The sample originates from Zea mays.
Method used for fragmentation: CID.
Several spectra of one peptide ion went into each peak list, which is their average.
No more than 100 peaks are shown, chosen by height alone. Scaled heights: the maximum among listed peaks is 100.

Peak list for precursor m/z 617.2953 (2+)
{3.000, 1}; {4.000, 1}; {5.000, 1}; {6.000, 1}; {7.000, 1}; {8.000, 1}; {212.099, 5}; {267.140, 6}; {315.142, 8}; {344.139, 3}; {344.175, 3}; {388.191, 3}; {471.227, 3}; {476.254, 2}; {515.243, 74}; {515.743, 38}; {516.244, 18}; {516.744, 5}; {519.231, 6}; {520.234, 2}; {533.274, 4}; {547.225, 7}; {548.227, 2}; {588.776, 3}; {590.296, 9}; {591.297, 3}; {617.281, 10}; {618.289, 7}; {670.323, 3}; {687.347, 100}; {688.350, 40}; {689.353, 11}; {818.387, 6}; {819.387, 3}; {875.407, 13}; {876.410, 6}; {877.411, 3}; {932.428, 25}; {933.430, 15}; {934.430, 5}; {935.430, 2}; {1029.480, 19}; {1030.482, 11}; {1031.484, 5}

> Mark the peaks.
int(PGG) at 212.099, y7(2+) at 344.175, y4 at 476.254, y11(2+) at 515.243, y11(2+) 13C at 515.743, y11(2+) 13C2 at 516.244, y11(2+) 13C3 at 516.744, a6 at 519.231, a6 13C at 520.234, y5 at 533.274, b6 at 547.225, b6 13C at 548.227, y12(2+) at 588.776, y6 at 590.296, y6 13C at 591.297, precursor(2+) at 617.281, y7-NH3 at 670.323, y7 at 687.347, y7 13C at 688.350, y7 13C2 at 689.353, y8 at 818.387, y8 13C at 819.387, y9 at 875.407, y9 13C at 876.410, y9 13C2 at 877.411, y10 at 932.428, y10 13C at 933.430, y10 13C2 at 934.430, y10 13C3 at 935.430, y11 at 1029.480, y11 13C at 1030.482, y11 13C2 at 1031.484

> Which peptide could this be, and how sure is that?
GFPGGMPGGGFPR [confident]

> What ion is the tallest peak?
The identity of the m/z 687.347 peak is y7: the last 7 residues (PGGGFPR), charge 1+.

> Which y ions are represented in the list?
y4, y5, y6, y7, y8, y9, y10, y11 and y12.

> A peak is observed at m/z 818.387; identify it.
It is y8 at m/z 818.387: the last 8 residues (MPGGGFPR), charge 1+.

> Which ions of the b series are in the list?
b6.